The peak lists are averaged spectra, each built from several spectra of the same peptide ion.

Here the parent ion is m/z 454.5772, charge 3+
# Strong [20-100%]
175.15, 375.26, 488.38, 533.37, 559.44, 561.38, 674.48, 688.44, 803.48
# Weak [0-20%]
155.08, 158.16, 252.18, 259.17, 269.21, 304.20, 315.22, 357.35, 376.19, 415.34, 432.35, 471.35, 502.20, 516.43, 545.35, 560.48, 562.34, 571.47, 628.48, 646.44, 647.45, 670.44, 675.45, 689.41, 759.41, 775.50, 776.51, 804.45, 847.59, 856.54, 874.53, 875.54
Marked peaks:
175.15 → y1+
488.38 → y4+
559.44 → y5+
688.44 → y6+
432.35 → b4+
561.38 → b5+
674.48 → b6+
803.48 → b7+
874.53 → b8+
158.16 → y1-NH3+
471.35 → y4-NH3+
670.44 → y6-H2O+
415.34 → b4-NH3+
533.37 → a5+
646.44 → a6+
775.50 → a7+
304.20 → y2+ or b2+
375.26 → y3+ or b3+
560.48 → y5+ iso1
562.34 → b5+ iso1
675.45 → b6+ iso1
689.41 → y6+ iso1
804.45 → b7+ iso1
875.54 → b8+ iso1
Leading candidate: RFAGELEALAER (secure, 99%)
Modifications: none
Molecular formula: C59H96N18O19
Calculated monoisotopic mass: 1360.7099 Da
Intensity explained: 92%
Order not fixed by the main ion series: R1-G4, L9-E11

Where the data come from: Organism of origin: Zea mays. Frag. method: HCD. The fragment scans are low resolution (about ±0.5 m/z).